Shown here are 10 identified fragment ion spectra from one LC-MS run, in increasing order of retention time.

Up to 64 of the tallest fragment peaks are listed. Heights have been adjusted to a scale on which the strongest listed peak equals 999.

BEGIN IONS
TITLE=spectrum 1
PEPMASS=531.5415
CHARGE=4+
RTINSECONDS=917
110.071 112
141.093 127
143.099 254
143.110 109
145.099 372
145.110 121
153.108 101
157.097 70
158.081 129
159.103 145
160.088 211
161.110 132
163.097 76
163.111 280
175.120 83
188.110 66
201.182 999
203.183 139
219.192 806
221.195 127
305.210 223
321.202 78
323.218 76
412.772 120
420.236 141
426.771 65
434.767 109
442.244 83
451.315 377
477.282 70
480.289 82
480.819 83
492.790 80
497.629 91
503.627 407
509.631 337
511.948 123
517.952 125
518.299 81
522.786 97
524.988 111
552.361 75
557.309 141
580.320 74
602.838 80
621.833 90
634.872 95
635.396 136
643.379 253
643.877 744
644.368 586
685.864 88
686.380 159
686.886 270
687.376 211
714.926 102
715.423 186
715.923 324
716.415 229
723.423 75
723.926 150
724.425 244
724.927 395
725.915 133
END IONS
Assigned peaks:
intact tag	305.21
b2++	412.77
y1	451.32
b3++	492.79
y2	552.36
b4++	557.31
b5++	621.83
b6++	685.86
Call: (itraq8)-SK(itraq8)C(cam)EEQNSTK(itraq8)
Reliability: highly likely
Monoisotopic mass: 2122.1456 Da
Species: Penaeus vannamei

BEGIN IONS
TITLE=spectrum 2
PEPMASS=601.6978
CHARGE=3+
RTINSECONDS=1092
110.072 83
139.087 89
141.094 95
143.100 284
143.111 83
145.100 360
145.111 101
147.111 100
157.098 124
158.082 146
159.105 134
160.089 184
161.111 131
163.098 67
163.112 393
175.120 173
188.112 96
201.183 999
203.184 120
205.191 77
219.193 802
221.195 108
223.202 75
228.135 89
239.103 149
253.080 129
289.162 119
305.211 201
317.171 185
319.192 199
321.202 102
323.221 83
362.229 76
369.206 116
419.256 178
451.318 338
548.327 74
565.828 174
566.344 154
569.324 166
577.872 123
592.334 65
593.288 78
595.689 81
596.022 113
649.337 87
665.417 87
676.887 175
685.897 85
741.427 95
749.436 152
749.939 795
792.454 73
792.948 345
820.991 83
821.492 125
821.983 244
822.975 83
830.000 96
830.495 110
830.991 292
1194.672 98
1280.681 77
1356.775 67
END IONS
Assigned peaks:
intact tag	305.21
b1	419.26
y1	451.32
y2-H2O	548.33
y2	566.34
y5++	577.87
precursor-H2O+++	595.69
precursor-NH3+++	596.02
b3	649.34
y3	665.42
b7++	676.89
Call: (itraq8)-NTEGK(itraq8)VDK(itraq8)
Reliability: highly likely
Monoisotopic mass: 1802.0666 Da
Species: Penaeus vannamei

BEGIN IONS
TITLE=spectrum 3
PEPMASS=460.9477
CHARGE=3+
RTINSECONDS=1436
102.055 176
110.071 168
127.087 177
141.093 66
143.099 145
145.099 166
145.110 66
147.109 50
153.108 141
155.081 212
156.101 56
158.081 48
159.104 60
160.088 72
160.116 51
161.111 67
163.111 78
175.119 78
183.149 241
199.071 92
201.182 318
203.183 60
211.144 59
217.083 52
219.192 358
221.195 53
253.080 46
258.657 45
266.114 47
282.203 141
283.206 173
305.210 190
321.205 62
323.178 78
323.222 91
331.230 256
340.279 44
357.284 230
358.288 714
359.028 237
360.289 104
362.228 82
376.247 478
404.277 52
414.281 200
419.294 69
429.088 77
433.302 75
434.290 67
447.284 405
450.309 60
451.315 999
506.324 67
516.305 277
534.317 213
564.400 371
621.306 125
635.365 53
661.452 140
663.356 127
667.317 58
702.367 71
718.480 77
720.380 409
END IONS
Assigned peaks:
immonium E	102.06
intact tag	305.21
y3++	331.23
b1	376.25
a2	419.29
y1-NH3	434.29
b2	447.28
y1	451.32
a3	506.32
b3-H2O	516.31
b3	534.32
y2	564.40
a4	635.37
y3	661.45
b4	663.36
b5-H2O	702.37
y4	718.48
b5	720.38
Call: (itraq8)-AASEGPLK(itraq8)
Reliability: almost certain
Monoisotopic mass: 1379.8234 Da

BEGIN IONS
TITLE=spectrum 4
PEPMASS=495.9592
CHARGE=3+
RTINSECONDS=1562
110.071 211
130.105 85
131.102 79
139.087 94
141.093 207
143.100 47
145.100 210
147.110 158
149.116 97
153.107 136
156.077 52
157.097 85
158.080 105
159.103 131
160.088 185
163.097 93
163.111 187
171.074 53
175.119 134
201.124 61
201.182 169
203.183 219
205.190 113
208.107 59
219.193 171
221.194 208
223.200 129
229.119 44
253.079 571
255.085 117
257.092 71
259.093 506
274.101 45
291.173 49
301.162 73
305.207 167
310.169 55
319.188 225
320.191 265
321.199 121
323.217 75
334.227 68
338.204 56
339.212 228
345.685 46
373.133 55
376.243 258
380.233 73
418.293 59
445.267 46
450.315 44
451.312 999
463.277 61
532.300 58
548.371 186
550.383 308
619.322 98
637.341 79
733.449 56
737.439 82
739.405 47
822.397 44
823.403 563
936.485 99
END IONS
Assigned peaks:
int(SAD)	274.10
intact tag	305.21
b1	376.24
b2-H2O	445.27
y1	451.31
b2	463.28
b3-H2O	532.30
y2	550.38
b4-H2O	619.32
b4	637.34
b6	823.40
b7	936.49
Call: (itraq8)-ASSSADLVK(itraq8)
Reliability: almost certain
Monoisotopic mass: 1484.8660 Da
Species: Penaeus vannamei

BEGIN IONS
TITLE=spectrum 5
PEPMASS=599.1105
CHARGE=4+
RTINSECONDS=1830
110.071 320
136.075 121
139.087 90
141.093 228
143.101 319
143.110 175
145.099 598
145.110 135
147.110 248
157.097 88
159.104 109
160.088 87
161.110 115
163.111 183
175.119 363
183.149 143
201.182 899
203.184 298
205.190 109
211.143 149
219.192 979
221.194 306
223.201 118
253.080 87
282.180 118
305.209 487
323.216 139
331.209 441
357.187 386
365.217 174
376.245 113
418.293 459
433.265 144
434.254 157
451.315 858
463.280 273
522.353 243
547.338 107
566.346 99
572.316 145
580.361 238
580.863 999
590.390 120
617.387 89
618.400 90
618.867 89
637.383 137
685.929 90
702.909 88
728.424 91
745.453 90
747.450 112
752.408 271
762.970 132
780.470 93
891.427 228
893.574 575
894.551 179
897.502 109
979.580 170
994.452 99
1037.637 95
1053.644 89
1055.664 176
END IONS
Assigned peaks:
int(PLA)	282.18
intact tag	305.21
y1	451.32
b2	463.28
y2	522.35
b6++	580.86
y3	637.38
b8++	685.93
b5	728.42
y4	752.41
b10-H2O++	762.97
Call: (itraq8)-TGPPAK(itraq8)PLATVDDAK(itraq8)
Reliability: almost certain
Monoisotopic mass: 2392.4094 Da

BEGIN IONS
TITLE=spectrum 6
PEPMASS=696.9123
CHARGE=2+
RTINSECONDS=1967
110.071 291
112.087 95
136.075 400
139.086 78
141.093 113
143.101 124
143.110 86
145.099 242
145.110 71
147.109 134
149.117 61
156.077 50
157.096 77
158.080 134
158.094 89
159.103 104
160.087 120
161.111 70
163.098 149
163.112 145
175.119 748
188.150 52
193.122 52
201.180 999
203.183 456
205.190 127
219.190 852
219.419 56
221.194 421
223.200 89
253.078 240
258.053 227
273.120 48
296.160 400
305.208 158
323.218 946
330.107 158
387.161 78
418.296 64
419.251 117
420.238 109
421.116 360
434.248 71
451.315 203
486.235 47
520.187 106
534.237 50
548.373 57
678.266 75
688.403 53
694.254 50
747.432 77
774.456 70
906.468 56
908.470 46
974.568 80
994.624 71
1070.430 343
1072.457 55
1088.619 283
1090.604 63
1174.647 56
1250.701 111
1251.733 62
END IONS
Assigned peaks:
immonium R-NH3	112.09
y1-NH3	158.09
y1	175.12
b1	419.25
precursor-NH3++	688.40
b4	747.43
y7	774.46
y9	974.57
Call: (itraq8)-NSIQLVTGTR
Reliability: highly likely
Monoisotopic mass: 1391.8039 Da

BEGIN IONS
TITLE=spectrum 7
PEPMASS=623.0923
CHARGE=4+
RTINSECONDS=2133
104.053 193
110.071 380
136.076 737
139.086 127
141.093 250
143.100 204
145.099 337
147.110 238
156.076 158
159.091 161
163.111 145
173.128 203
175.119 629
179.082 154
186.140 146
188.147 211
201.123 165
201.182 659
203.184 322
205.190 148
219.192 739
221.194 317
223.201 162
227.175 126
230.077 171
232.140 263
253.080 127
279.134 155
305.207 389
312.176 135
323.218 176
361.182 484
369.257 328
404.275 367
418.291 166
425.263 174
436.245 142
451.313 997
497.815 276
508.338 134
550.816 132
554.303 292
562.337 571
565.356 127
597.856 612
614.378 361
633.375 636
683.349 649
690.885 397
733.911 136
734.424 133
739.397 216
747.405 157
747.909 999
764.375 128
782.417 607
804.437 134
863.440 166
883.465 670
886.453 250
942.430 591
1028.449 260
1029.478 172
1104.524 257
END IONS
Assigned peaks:
immonium H	110.07
immonium W	159.09
y1	175.12
y2	312.18
b1++	369.26
y3	425.26
b3++	497.82
y4	554.30
b4++	562.34
b5++	597.86
b6++	633.38
y5	683.35
b8++	747.41
y6	782.42
y7	883.47
Call: (itraq8)-K(itraq8)AWEAANNITVEELHR
Reliability: highly likely
Monoisotopic mass: 2488.3648 Da
Species: Penaeus vannamei

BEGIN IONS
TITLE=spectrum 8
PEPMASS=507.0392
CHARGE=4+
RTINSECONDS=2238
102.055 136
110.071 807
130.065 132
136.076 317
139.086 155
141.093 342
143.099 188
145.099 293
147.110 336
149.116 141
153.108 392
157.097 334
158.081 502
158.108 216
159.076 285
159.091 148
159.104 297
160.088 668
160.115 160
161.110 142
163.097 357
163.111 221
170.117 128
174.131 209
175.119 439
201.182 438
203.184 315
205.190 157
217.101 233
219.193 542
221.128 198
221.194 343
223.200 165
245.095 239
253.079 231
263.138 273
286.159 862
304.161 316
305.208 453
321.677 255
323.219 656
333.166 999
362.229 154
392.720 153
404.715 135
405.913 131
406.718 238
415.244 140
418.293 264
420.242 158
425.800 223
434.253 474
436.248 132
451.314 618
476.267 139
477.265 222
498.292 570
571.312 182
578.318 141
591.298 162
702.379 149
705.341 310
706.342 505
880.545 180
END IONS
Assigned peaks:
immonium E	102.06
y1	175.12
y2	304.16
b1	418.29
b2++	425.80
y6	702.38
Call: (itraq8)-IK(itraq8)QDTEGLIDER
Reliability: highly likely
Monoisotopic mass: 2024.1363 Da
Species: Penaeus vannamei

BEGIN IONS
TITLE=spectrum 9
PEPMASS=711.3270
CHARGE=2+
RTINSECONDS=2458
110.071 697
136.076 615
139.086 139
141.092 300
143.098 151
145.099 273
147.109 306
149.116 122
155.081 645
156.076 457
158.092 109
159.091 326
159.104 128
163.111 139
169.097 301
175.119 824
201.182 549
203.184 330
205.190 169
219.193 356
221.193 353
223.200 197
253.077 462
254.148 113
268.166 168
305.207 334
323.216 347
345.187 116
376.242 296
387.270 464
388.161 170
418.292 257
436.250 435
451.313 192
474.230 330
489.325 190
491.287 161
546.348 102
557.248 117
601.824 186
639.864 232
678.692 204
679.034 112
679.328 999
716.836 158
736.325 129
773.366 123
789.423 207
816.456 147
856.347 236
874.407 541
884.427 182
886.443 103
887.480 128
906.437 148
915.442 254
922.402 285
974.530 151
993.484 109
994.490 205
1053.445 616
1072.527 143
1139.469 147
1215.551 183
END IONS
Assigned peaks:
y1-NH3	158.09
immonium W	159.09
y1	175.12
y3-CH4SO	345.19
b1	436.25
y4-CH4SO	474.23
precursor-CH4SO++	679.33
y6-CH4SO	736.33
b4	884.43
y7-CH4SO	922.40
Call: (itraq8)-MWFDESM(ox)R
Reliability: highly likely
Monoisotopic mass: 1420.6422 Da

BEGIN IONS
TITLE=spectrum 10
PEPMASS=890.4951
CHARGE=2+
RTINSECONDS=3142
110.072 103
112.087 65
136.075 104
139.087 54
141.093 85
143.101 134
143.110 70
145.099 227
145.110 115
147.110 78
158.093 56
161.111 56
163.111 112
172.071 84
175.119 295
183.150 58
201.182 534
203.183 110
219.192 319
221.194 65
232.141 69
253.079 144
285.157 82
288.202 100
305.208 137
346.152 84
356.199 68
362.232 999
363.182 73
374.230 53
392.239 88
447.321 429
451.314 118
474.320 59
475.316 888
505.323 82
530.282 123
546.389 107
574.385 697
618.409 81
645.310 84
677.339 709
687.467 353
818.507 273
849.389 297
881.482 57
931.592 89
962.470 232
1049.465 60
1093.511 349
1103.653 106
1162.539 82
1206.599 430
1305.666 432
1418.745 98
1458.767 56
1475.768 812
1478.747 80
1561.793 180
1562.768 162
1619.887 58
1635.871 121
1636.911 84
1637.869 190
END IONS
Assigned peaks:
immonium R-NH3	112.09
y1-NH3	158.09
y1	175.12
y2	232.14
y3-NH3	346.15
b1	362.23
y3	363.18
a2	447.32
b2	475.32
a3	546.39
b3	574.39
y6	677.34
b4	687.47
b5	818.51
y8	849.39
precursor-H2O++	881.48
b6	931.59
y9	962.47
y10	1093.51
b8	1103.65
y11	1206.60
y12	1305.67
y13	1418.75
Call: (itraq8)-GIVIMIGDNTVMGR
Reliability: almost certain
Monoisotopic mass: 1778.9690 Da

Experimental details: Sample organism: Penaeus vannamei. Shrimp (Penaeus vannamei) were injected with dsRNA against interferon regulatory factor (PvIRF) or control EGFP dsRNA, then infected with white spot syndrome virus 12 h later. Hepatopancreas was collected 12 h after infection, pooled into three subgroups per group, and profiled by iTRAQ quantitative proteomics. The sample: material: hepatopancreas; treatment: white spot syndrome virus infection; time: 12 h post infection. The digesting enzyme was trypsin. For these measurements the instrument was Q Exactive HF.